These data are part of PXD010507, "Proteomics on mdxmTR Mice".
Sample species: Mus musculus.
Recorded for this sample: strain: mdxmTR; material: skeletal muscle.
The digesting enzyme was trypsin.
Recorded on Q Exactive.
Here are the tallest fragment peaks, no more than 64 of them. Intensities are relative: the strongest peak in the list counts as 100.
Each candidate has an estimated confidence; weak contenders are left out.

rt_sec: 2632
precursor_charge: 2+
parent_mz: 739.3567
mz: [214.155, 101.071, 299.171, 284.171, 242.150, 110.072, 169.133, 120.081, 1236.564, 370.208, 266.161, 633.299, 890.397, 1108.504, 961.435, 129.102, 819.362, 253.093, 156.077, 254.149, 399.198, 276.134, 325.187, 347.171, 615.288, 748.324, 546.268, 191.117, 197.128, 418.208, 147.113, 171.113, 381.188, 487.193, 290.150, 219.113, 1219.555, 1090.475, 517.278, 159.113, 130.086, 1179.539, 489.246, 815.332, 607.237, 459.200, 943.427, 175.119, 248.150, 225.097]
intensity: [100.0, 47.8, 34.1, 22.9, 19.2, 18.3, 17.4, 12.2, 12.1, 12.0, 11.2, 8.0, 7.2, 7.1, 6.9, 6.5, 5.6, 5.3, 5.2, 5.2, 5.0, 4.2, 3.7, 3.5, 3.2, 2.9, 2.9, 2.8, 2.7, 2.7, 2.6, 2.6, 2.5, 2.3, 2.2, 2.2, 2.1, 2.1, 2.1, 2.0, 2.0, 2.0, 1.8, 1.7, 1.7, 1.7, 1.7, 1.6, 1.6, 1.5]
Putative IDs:
#1 (cam)-AIGAFAAADSFDHK, probability 70%
Fragment ions: 214.155 -> a2, 101.071 -> a1, 299.171 -> b3, 284.171 -> y2, 242.150 -> b2, 110.072 -> imm H, 120.081 -> imm F, 1236.564 -> y12, 370.208 -> b4, 266.161 -> y2-H2O, 633.299 -> y5, 890.397 -> y8, 1108.504 -> y10, 961.435 -> y9, 129.102 -> y1-H2O, 819.362 -> y7, 253.093 -> DH internal, 399.198 -> y3, 276.134 -> GAF internal, 347.171 -> GAFA internal, 615.288 -> y5-H2O, 748.324 -> y6, 546.268 -> y4, 191.117 -> AF-CO internal, 147.113 -> y1, 171.113 -> IG internal, 381.188 -> y3-H2O, 487.193 -> SFDH internal, 290.150 -> AFA internal, 219.113 -> AF internal, 517.278 -> b5, 130.086 -> y1-NH3, 1179.539 -> y11, 943.427 -> y9-H2O, 225.097 -> DH-CO internal